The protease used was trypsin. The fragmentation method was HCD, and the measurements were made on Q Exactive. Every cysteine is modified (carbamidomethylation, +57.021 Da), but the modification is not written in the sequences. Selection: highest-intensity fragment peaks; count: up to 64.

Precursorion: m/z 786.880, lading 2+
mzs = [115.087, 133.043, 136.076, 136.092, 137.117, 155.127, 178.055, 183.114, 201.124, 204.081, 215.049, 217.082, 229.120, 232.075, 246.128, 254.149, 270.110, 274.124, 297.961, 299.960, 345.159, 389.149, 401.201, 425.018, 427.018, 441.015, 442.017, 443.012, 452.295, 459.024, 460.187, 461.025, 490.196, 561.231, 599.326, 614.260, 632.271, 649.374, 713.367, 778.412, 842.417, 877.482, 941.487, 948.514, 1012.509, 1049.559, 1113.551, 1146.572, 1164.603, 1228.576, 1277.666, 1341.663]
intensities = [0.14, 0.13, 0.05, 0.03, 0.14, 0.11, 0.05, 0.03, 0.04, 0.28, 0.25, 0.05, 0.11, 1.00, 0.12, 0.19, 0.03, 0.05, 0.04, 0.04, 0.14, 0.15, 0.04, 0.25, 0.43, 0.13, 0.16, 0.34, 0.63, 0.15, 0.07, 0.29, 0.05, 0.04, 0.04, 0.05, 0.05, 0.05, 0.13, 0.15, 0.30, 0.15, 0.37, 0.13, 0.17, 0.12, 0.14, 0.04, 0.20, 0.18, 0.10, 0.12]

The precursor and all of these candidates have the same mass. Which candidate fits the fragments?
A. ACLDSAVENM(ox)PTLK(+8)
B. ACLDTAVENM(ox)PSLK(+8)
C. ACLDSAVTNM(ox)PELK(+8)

Pick B, ACLDTAVENM(ox)PSLK(+8). Per candidate, the matched b and y ions number 7 for A, 15 for B and 7 for C.

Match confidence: almost certain, 99%
Peak assignments: [(155.127, "y1"), (452.295, "y4"), (599.326, "y5"), (713.367, "y6"), (842.417, "y7"), (941.487, "y8"), (1012.509, "y9"), (1113.551, "y10"), (1228.576, "y11"), (1341.663, "y12"), (232.075, "b2"), (345.159, "b3"), (460.187, "b4"), (561.231, "b5"), (632.271, "b6"), (137.117, "y1-H2O"), (649.374, "y6-CH4SO"), (877.482, "y8-CH4SO"), (1164.603, "y11-CH4SO"), (614.260, "b6-H2O"), (204.081, "a2"), (183.114, "int SL-H2O"), (201.124, "int SL"), (217.082, "int DT"), (229.120, "int LD"), (246.128, "int CL-CO"), (274.124, "int CL"), (389.149, "int CLD"), (401.201, "int LDTA"), (490.196, "int CLDT"), (133.043, "imm C(cam)")]